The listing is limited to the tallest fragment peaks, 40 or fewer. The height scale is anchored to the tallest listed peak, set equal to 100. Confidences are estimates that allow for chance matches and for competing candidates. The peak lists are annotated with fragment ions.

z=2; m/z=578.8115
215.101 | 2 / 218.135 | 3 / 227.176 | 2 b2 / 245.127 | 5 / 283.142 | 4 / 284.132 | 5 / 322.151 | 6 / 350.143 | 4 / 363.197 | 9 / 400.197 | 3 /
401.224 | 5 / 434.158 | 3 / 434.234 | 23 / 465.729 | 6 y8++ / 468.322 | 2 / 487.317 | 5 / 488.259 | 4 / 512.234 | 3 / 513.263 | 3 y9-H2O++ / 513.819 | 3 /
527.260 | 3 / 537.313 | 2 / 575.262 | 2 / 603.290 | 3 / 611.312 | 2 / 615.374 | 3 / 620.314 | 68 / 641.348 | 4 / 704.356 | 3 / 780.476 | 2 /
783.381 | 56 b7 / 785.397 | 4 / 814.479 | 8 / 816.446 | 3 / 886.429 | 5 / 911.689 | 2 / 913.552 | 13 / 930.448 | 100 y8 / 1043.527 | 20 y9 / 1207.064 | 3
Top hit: ILDSPC[Carbamidomethyl]PKAR
ID confidence: 65%
Precursor neutral mass: 1155.608 Da

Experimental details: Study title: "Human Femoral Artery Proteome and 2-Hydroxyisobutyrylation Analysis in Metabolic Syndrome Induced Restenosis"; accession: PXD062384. Species: Homo sapiens. Protease: trypsin. MS instrument: timsTOF Pro. Fragments with a clear isotope pattern were recalculated as singly charged ions.